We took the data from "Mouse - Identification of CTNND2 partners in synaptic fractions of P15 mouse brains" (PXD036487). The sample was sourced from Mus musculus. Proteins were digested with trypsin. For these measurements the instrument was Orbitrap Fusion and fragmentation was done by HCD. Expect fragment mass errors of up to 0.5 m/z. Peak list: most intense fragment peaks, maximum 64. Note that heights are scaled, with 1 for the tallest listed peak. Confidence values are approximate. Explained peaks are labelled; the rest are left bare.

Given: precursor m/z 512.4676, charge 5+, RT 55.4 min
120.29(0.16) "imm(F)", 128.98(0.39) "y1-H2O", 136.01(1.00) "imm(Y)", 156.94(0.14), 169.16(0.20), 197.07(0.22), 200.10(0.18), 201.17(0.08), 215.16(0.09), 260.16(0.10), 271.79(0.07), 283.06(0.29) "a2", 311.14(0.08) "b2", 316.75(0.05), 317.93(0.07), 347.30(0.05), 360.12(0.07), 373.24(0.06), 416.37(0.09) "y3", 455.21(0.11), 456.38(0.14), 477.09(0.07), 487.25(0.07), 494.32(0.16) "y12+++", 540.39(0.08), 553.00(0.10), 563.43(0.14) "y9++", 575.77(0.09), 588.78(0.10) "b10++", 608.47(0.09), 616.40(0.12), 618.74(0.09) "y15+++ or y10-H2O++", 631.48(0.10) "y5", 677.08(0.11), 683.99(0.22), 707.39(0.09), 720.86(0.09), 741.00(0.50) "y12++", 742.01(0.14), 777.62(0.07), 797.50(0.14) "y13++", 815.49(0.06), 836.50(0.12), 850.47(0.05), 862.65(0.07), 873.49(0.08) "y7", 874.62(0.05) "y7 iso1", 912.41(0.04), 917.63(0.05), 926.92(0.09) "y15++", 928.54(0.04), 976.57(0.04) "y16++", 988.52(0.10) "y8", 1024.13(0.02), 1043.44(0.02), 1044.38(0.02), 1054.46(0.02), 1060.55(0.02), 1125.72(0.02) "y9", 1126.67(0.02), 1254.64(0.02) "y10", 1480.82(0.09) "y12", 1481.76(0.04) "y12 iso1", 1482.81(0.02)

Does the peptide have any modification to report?
Nope.

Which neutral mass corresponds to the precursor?
2557.302 Da, obtained as 5 × (m/z − 1.00728).

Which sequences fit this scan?
YFAQPVMKIPEEHDLESQIRK
ID confidence: 99%

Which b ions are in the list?
b2 and b10.